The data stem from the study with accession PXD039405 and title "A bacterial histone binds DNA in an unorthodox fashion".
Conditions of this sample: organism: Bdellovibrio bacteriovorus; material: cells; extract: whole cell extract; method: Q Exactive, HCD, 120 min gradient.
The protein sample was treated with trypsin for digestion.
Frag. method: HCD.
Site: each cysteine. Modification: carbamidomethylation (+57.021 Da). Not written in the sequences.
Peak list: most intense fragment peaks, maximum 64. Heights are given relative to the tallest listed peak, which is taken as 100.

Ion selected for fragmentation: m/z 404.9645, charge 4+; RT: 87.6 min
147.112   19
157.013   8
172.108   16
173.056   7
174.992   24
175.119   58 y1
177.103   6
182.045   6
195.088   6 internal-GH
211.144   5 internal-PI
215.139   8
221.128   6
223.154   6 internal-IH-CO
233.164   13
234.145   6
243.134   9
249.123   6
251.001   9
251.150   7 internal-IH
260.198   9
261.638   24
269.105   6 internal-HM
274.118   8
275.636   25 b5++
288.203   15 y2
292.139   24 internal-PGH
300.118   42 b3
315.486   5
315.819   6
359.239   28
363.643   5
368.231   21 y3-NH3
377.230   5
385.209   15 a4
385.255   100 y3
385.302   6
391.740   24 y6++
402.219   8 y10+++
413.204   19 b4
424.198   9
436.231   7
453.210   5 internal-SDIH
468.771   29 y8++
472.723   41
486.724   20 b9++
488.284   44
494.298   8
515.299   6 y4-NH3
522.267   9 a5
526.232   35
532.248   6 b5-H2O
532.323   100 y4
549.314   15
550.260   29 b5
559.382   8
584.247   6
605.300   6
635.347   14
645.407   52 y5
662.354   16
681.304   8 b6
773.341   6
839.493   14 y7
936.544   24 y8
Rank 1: PSDIHMPGHIFPIR [firm]
Mods: none | Chemical formula: C74H113N21O18S | Mass error: -0.3 ppm | Explained intensity: 60% | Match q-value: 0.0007 | Precursor neutral mass: 1615.829 Da